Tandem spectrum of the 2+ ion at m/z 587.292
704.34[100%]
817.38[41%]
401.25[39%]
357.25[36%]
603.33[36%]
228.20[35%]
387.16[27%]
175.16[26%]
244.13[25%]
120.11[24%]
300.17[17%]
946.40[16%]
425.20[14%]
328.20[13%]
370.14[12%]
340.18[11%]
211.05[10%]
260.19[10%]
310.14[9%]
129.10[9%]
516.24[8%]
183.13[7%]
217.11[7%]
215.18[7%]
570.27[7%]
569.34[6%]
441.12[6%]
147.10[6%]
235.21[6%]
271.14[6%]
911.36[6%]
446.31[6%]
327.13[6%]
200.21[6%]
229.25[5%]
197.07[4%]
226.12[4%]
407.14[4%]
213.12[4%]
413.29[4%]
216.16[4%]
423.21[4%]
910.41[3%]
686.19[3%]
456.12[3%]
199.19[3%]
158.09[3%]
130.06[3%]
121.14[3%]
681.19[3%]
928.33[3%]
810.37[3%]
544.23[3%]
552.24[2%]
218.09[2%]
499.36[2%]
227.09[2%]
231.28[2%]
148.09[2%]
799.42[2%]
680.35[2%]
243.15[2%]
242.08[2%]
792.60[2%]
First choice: INEITSEPDR, probability 0.99
Mods: none; Chemical formula: C48H80N14O20; Calculated monoisotopic mass: 1172.5673 Da; Bonds covered: 7 of 9; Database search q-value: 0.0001; Order not fixed by the main ion series: I1-N2, P8-D9
Ion assignments: y1-NH3 158.09; y1 175.16; a2 200.21; b2-NH3 211.05; b2 228.20; b3-NH3 340.18; b3 357.25; y3-NH3 370.14; y3 387.16; y4 516.24; y5 603.33; y6 704.34; y7-H2O 799.42; y7 817.38; y8 946.40

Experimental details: Spectral libraries for DIA and PRM assays of viral proteins were also generated. The protease here was trypsin. The measurements were made on Orbitrap Fusion Lumos. Fragment tolerance: 0.5 m/z.